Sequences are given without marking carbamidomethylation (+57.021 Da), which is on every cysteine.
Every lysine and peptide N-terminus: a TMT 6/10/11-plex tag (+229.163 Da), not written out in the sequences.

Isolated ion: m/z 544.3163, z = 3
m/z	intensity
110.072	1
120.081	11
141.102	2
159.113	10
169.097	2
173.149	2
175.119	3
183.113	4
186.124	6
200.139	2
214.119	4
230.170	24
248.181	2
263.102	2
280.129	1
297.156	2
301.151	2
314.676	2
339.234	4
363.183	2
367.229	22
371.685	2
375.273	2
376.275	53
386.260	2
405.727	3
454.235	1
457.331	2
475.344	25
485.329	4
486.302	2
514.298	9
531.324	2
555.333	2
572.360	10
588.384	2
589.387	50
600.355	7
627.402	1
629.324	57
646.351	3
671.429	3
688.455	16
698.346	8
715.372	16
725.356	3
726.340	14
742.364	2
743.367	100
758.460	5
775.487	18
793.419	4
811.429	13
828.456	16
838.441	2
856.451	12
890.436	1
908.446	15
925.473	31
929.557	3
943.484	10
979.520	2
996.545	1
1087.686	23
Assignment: HFDNISVNVK
ID confidence: confident
Other possibilities: nothing close
Molecular formula: C68[13C]8H121N17[15N]2O20; Calculated mass: 1629.9244 Da
Assigned peaks: 743.367 b4; 629.324 b3; 376.275 y1; 589.387 y3; 925.473 b6-H2O; 475.344 y2; 230.170 whole tag; 367.229 b1; 775.487 y5; 688.455 y4; 828.456 a5; 715.372 a4; 726.340 b4-NH3; 856.451 b5; 120.081 Imm-F; 943.484 b6; 572.360 y3-NH3; 514.298 b2; 186.124 int. VN-CO; 758.460 y5-NH3; 214.119 int. VN; 339.234 a1; 725.356 b4-H2O; 671.429 y4-NH3; 301.151 int. SVN; 263.102 int. FD; 457.331 y2-H2O; 363.183 b4-H2O^2+; 838.441 b5-H2O; 486.302 a2; 110.072 Imm-H

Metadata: Origin (species): Staphylococcus aureus. Experimental condition: tmt mix: ticagrelor doses and temperatures (2D thermal proteome profiling). Enzyme used for proteolysis: trypsin. Instrument: Q Exactive.